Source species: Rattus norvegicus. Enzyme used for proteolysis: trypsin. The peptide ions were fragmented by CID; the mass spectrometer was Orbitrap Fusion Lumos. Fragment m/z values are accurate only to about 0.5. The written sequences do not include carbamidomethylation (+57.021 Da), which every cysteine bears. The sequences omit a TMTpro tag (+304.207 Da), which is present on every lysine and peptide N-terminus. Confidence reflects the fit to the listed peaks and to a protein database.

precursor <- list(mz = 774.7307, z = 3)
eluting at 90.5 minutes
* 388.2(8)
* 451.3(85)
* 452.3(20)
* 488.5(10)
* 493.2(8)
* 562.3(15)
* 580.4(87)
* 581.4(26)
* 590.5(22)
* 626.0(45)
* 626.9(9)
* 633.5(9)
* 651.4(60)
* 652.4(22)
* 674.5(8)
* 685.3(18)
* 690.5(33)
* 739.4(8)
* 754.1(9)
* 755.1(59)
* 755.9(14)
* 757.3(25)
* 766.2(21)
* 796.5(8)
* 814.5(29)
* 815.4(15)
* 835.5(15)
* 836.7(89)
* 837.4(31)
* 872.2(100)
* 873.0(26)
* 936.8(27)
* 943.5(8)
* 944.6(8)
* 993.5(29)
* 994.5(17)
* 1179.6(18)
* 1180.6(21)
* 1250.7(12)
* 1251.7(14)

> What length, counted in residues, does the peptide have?
15 residues.

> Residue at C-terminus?
The residue is lysine (K).

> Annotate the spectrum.
451.3 = y1, 580.4 = y2, 651.4 = y3, 814.5 = y4, 943.5 = y5, 835.5 = b5, 993.5 = b7, 1179.6 = b8, 590.5 = b8++, 1250.7 = b9, 626.0 = b9++, 690.5 = b10++, 755.1 = b11++, 836.7 = b12++, 872.2 = b13++, 936.8 = b14++, 562.3 = y2-H2O, 633.5 = y3-H2O, 796.5 = y4-H2O, 488.5 = b7-H2O++, 452.3 = y1 isotope, 581.4 = y2 isotope, 652.4 = y3 isotope, 815.4 = y4 isotope, 994.5 = b7 isotope

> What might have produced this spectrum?
ATQTESAWAEEYAEK - high

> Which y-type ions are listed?
y1, y2, y3, y4 and y5.

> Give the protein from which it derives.
Family with sequence similarity 117, member B (Fam117b, F1M8D5), residues 244 to 258.